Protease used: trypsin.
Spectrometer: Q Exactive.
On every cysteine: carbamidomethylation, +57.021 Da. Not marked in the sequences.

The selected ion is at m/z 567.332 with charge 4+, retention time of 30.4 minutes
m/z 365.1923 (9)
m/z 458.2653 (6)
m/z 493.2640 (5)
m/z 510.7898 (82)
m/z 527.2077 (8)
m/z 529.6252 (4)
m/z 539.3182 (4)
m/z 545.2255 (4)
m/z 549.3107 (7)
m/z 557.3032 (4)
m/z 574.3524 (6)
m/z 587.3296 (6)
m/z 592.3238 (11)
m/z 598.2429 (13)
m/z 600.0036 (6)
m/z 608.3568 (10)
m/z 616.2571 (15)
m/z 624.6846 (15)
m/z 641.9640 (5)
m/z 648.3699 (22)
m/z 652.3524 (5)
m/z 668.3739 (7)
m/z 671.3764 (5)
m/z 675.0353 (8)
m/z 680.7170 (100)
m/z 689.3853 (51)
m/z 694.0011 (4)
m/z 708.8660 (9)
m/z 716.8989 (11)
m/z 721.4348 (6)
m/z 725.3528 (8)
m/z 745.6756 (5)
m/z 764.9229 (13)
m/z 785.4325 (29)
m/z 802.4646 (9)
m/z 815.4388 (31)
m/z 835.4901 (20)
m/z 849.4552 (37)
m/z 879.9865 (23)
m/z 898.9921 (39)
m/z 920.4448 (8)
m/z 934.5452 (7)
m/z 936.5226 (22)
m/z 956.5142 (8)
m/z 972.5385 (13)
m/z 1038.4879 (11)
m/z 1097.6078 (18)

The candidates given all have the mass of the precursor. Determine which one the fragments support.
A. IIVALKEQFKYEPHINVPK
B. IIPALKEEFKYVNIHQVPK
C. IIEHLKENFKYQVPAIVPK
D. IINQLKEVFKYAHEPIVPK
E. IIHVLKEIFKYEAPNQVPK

B

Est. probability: 99%
Ions assigned: 680.7170 y17+++ | 510.7898 y17++++ | 879.9865 y14++ | 936.5226 y15++ | 648.3699 y16+++ | 835.4901 y7+ | 1097.6078 y9+ | 624.6846 y15+++ | 764.9229 b13-NH3++ | 608.3568 y5+ | 365.1923 internal-NIH | 934.5452 y8+ | 549.3107 y9++ | 458.2653 y11+++ | 721.4348 y6+ | 539.3182 internal-PALKE